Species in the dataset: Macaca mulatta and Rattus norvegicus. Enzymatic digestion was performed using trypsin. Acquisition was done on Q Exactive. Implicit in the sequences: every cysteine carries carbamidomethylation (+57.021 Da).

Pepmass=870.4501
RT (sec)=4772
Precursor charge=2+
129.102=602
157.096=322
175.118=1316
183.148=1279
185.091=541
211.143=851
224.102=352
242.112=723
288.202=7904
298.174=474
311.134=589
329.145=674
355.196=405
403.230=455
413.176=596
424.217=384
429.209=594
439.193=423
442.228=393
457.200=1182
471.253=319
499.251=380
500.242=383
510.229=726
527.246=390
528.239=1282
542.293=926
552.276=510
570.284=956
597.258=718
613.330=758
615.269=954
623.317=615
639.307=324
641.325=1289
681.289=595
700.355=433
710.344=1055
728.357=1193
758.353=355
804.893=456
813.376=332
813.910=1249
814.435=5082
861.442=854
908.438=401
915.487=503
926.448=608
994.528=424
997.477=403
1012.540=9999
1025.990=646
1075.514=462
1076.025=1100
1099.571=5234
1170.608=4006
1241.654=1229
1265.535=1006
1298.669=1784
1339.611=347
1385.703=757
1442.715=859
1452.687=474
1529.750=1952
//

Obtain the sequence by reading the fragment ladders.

Precursor (2+) at m/z 870.4501: neutral mass 1738.886 Da.

y series, read from the C-terminus, beginning at water plus a proton (19.018):
y1 175.118: +156.100 = R
y2 288.202: +113.084 = L/I
y3 403.230: +115.028 = D
y? 814.435: +411.205 = residues not identified by this step
y? 915.487: +101.052 = T
y? 1012.540: +97.053 = P
y? 1099.571: +87.031 = S
y? 1170.608: +71.037 = A
y? 1241.654: +71.046 = A
y? 1298.669: +57.015 = G
y? 1385.703: +87.034 = S
y? 1442.715: +57.012 = G
y? 1529.750: +87.035 = S
Last y ion to whole peptide (MH+): 210.14 = a gap (could be L/I + P, in either order)

b ions read from the N-terminal end; the starting point is a proton (1.007):
b2 211.143: +210.136 = a gap (could be L/I + P, in either order)
b3 298.174: +87.031 = S
b4 355.196: +57.022 = G
b5 442.228: +87.032 = S
b6 499.251: +57.023 = G
b7 570.284: +71.033 = A
b8 641.325: +71.041 = A
b9 728.357: +87.032 = S
b11 926.448: +198.091 = a gap (could be P + T, in either order)
b? 1452.687: +526.239 = residues not identified by this step
Going from the last b ion to the whole peptide (MH+ minus water): 269.20 = a gap (could be L/I + R, in either order)

Reading, N- to C-terminus: [210.136]SGSGAASPT[411.205]DLR (unresolved stretches are given as masses). L stands for leucine or isoleucine, which have the same mass.

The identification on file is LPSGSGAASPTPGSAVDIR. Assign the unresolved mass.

Gap 210.136 -> LP (210.137)
Gap 411.205 -> PGSAV (411.212)
The whole peptide comes to 1738.885 Da, against 1738.886 measured.

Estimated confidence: 99%
Peak labels: 157.096 is int PS-CO, 175.118 is y1, 183.148 is a2, 185.091 is int PS, 211.143 is b2, 224.102 is int PSG-H2O, 242.112 is int PSG, 288.202 is y2, 298.174 is b3, 329.145 is int PSGS, 355.196 is b4, 403.230 is y3, 424.217 is b5-H2O, 442.228 is b5, 457.200 is int PSGSGA, 471.253 is a6, 499.251 is b6, 527.246 is int PGSAVD, 542.293 is a7, 552.276 is b7-H2O, 570.284 is b7, 613.330 is a8, 623.317 is b8-H2O, 641.325 is b8, 700.355 is y7-NH3, 710.344 is b9-H2O, 728.357 is b9, 804.893 is y18-H2O^2+, 813.910 is y18^2+, 814.435 is y8, 861.442 is precursor-H2O^2+, 908.438 is b11-H2O, 915.487 is y9, 926.448 is b11, 994.528 is y10-H2O, 1012.540 is y10, 1099.571 is y11, 1170.608 is y12, 1241.654 is y13, 1298.669 is y14, 1385.703 is y15, 1442.715 is y16, 1452.687 is b17, 1529.750 is y17